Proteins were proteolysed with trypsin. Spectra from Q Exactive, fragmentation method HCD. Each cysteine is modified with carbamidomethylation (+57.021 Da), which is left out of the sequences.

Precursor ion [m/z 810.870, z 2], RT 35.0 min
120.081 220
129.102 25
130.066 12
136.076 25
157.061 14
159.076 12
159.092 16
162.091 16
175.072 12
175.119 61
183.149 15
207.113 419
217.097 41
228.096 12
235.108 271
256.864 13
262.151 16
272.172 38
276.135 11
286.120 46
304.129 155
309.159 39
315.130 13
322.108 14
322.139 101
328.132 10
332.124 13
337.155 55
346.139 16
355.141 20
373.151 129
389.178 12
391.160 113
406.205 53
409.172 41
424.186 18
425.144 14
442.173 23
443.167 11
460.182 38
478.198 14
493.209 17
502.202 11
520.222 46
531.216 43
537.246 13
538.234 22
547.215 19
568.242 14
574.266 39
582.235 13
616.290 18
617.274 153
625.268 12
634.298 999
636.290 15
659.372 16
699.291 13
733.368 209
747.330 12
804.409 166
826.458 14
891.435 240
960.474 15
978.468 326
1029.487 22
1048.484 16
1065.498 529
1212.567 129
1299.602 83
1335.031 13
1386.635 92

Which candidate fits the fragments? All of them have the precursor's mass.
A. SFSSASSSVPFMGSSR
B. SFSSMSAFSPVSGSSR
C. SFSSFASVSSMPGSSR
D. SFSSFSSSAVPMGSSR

D = SFSSFSSSAVPMGSSR.

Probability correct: 99%
Fragment assignments: 120.081 F immonium, 157.061 internal-SS-H2O, 159.076 internal-SA, 175.072 internal-SS, 175.119 y1, 207.113 a2, 217.097 b2-H2O, 235.108 b2, 262.151 y2, 286.120 internal-PMG, 304.129 b3-H2O, 322.139 b3, 373.151 internal-PMGS, 389.178 y4-NH3, 391.160 b4-H2O, 406.205 y4, 409.172 b4, 520.222 y5-NH3, 537.246 y5, 538.234 b5-H2O, 616.290 y6-H2O, 617.274 y6-NH3, 625.268 b6-H2O, 634.298 y6, 733.368 y7, 804.409 y8, 891.435 y9, 978.468 y10, 1065.498 y11, 1212.567 y12, 1299.602 y13, 1386.635 y14